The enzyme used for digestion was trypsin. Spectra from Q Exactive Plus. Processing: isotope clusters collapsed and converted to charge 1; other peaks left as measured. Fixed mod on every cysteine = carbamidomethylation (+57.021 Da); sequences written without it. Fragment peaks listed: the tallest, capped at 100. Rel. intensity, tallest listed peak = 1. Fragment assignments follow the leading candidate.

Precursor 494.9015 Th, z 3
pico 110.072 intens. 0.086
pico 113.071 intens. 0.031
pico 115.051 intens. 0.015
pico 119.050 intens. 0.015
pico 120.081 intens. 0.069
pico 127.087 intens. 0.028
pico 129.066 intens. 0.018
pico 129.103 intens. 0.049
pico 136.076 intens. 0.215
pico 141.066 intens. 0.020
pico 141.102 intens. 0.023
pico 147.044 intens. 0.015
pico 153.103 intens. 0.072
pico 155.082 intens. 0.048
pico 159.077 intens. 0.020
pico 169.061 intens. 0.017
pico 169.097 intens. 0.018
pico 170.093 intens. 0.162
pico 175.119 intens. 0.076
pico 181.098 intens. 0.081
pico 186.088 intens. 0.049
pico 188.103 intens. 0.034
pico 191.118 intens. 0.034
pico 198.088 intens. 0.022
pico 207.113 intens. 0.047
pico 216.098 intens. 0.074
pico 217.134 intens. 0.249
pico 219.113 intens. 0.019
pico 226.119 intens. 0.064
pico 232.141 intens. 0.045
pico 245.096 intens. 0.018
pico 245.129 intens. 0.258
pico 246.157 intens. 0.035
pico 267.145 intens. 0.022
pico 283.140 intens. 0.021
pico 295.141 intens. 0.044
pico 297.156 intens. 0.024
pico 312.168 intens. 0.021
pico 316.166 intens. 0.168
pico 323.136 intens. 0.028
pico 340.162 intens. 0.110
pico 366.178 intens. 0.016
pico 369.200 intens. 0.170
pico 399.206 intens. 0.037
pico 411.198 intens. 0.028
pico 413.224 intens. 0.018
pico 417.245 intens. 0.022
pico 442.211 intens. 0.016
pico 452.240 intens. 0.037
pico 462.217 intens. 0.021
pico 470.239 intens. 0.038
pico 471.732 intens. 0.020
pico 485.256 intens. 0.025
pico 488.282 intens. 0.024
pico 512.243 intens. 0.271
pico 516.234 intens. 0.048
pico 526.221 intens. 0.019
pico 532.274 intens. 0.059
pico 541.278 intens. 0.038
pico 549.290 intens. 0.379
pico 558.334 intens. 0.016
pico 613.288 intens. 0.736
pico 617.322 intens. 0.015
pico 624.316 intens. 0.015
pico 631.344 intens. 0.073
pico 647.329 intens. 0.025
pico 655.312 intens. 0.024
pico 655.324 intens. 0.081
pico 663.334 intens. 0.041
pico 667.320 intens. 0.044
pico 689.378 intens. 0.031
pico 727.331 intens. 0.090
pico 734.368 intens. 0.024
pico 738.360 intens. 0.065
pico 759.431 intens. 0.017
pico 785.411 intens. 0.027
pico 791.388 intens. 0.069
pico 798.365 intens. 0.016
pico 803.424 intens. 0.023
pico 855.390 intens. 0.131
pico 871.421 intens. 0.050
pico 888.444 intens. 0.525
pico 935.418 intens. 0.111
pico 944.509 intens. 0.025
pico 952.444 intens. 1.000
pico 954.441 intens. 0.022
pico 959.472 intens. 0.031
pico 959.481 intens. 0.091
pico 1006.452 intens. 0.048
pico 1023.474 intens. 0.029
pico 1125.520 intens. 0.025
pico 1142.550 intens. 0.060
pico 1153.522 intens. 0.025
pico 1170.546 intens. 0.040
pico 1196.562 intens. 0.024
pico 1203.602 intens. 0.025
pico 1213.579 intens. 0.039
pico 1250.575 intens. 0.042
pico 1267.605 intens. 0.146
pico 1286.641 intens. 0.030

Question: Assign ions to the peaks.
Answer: 110.072 = Imm-H, 115.051 = b2, 120.081 = Imm-F, 127.087 = internal-PG-CO, 129.066 = internal-GA, 141.066 = internal-GT-H2O, 141.102 = internal-AP-CO, 155.082 = internal-PG, 159.077 = internal-GT, 169.097 = internal-AP, 175.119 = y1, 186.088 = internal-AN, 188.103 = a3, 191.118 = internal-FA-CO, 198.088 = b3-H2O, 216.098 = b3, 217.134 = internal-PF-CO, 219.113 = internal-FA, 226.119 = internal-APG, 232.141 = y2, 245.096 = internal-PM[Oxidation], 245.129 = internal-PF, 283.140 = internal-ANP, 295.141 = b4-H2O, 297.156 = internal-APGA, 316.166 = internal-PFA, 340.162 = internal-PGAN, 369.200 = y3, 442.211 = b5-H2O, 452.240 = y4-CH4SO, 470.239 = internal-PFAPG, 512.243 = y10(2+), 516.234 = y4, 541.278 = internal-PFAPGA, 549.290 = y5-CH4SO, 613.288 = y5, 663.334 = y6-CH4SO, 667.320 = b8-H2O, 727.331 = y6, 734.368 = y7-CH4SO, 738.360 = b9-H2O, 791.388 = y8-CH4SO, 798.365 = y7, 855.390 = y8, 888.444 = y9-CH4SO, 935.418 = y9-NH3, 952.444 = y9, 959.481 = y10-CH4SO, 1006.452 = y10-NH3, 1023.474 = y10, 1153.522 = y11-NH3, 1170.546 = y11, 1203.602 = y12-CH4SO, 1250.575 = y12-NH3, 1267.605 = y12

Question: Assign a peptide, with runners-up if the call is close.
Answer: GGTPFAPGANPM[Oxidation]HGR (almost certain)

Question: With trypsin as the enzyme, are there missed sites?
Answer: It has none.

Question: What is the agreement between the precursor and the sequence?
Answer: The deviation from the calculated m/z of 494.9017 is -0.5 ppm.

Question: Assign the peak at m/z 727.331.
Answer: Peak m/z 727.331 -> y6: the last 6 residues (NPMHGR), charge 1+.

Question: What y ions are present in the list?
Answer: y1, y2, y3, y4, y5, y6, y7, y8, y9, y10, y11 and y12.